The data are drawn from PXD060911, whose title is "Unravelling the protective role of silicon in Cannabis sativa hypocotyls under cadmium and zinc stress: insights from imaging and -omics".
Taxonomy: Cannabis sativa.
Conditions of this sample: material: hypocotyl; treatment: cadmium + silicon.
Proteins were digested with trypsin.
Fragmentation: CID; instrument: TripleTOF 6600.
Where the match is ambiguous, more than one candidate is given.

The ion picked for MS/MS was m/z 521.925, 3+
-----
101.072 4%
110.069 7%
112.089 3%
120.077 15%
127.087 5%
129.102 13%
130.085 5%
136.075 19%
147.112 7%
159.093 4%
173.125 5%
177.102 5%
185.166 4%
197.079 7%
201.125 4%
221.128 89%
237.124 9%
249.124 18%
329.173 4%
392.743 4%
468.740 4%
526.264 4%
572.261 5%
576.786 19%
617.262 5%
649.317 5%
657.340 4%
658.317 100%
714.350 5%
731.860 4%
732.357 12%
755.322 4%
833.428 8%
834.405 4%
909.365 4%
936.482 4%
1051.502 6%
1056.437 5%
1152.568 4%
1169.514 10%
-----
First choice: TFYTDSNGRDFIK [firm, 99%]
Molecular formula: C70H102N18O23 | Calculated monoisotopic mass: 1562.7365 Da | Explained intensity: 68% | Backbone bonds with an ion: 6 of 12
Ions assigned:
129.10  y1-18
130.09  y1-17
136.08  immonium Y
147.11  y1
221.13  a2
249.12  b2
468.74  y8^2
526.26  y9^2
576.79  y10^2
649.32  y11-18^2
658.32  y11^2
731.86  y12^2
936.48  y8
1051.50  y9
1152.57  y10